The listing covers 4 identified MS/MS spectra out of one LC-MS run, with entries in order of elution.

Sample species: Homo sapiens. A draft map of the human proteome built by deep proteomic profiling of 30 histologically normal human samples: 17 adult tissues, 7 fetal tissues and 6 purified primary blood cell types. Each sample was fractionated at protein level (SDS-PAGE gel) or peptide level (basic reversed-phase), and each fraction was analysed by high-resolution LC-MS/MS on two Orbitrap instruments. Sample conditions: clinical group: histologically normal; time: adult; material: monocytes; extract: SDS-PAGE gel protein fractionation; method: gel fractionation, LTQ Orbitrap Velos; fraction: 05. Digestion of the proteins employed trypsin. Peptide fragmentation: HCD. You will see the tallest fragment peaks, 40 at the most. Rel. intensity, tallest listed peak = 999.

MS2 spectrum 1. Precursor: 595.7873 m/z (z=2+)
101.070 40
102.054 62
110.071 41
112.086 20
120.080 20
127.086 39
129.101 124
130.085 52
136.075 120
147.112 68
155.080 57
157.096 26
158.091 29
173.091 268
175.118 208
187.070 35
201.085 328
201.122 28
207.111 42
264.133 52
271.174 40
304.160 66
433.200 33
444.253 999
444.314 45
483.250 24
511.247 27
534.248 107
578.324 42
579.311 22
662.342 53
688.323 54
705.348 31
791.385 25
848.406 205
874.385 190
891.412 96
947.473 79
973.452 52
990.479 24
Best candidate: [+43.0058]-AEVGEKTEER
Certainty: 99%
Not ruled out: none
Annotated peaks:
| m/z | ion |
|---|---|
| 175.118 | y1 |
| 848.406 | y7 |
| 534.248 | y4 |
| 947.473 | y8 |
| 304.160 | y2 |
| 102.054 | imm E |
| 662.342 | y5 |
| 433.200 | y3 |
| 158.091 | y1-NH3 |
| 791.385 | y6 |
| 112.086 | imm R-NH3 |

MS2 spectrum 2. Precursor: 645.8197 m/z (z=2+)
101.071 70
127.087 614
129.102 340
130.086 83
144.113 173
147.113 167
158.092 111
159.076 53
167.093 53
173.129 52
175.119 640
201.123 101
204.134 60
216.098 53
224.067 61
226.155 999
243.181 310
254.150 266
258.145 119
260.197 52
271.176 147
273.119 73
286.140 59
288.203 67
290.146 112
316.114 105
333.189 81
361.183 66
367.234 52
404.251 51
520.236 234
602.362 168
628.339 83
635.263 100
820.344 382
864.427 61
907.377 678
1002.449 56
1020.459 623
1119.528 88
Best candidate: [+43.0058]-KVLSGQDTEDR
Certainty: 99%
Not ruled out: none
Annotated peaks:
| m/z | ion |
|---|---|
| 907.377 | y8 |
| 175.119 | y1 |
| 1020.459 | y9 |
| 820.344 | y7 |
| 243.181 | a2 |
| 254.150 | b2-NH3 |
| 520.236 | y4 |
| 144.113 | a1 |
| 271.176 | b2 |
| 258.145 | int(LSG) |
| 290.146 | y2 |
| 158.092 | y1-NH3 |
| 201.123 | int(LS) |
| 635.263 | y5 |
| 1119.528 | y10 |
| 273.119 | y2-NH3 |
| 101.071 | imm Q |
| 1002.449 | y9-H2O |
| 367.234 | b3-NH3 |
| 173.129 | int(LS-CO) |

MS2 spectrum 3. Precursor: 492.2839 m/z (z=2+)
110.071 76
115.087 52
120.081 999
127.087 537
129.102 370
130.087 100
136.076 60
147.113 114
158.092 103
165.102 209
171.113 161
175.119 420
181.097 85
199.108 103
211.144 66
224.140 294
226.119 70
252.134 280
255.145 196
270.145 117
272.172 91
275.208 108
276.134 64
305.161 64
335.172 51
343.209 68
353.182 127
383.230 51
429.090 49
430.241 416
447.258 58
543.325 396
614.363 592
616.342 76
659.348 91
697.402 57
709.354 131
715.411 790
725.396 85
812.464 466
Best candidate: [+43.0058]-KPTALSAPR
Certainty: 99%
Not ruled out: none
Annotated peaks:
| m/z | ion |
|---|---|
| 715.411 | y7 |
| 614.363 | y6 |
| 812.464 | y8 |
| 175.119 | y1 |
| 430.241 | y4 |
| 543.325 | y5 |
| 252.134 | b2-NH3 |
| 255.145 | y2-NH3 |
| 171.113 | int(PT-CO) |
| 353.182 | b3-NH3 |
| 270.145 | int(PTA) |
| 199.108 | int(PT) |
| 158.092 | y1-NH3 |
| 272.172 | y2 |
| 181.097 | int(PT-H2O) |
| 343.209 | y3 |
| 697.402 | y7-H2O |
| 383.230 | int(PTAL) |

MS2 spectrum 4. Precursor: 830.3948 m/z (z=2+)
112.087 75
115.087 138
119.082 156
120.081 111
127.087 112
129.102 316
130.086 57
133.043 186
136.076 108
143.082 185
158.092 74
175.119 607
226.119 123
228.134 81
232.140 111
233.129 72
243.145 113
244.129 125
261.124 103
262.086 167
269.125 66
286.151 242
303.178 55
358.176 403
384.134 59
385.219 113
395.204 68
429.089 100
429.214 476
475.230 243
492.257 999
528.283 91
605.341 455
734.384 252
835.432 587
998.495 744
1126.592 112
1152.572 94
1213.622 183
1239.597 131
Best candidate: [+43.0058]-AATC[+57.0215]SKYTELPYGR
Certainty: 99%
Not ruled out: none
Annotated peaks:
| m/z | ion |
|---|---|
| 492.257 | y4 |
| 998.495 | y8 |
| 175.119 | y1 |
| 835.432 | y7 |
| 605.341 | y5 |
| 734.384 | y6 |
| 475.230 | y4-NH3 |
| 133.043 | imm C(cam) |
| 1213.622 | y10 |
| 262.086 | int(TC[+57.0215]) |
| 1126.592 | y9 |
| 232.140 | y2 |
| 136.076 | imm Y |
| 261.124 | int(PY) |
| 112.087 | imm R-NH3 |
| 158.092 | a2 |
| 233.129 | int(PY-CO) |
| 395.204 | y3 |
| 269.125 | b3-H2O |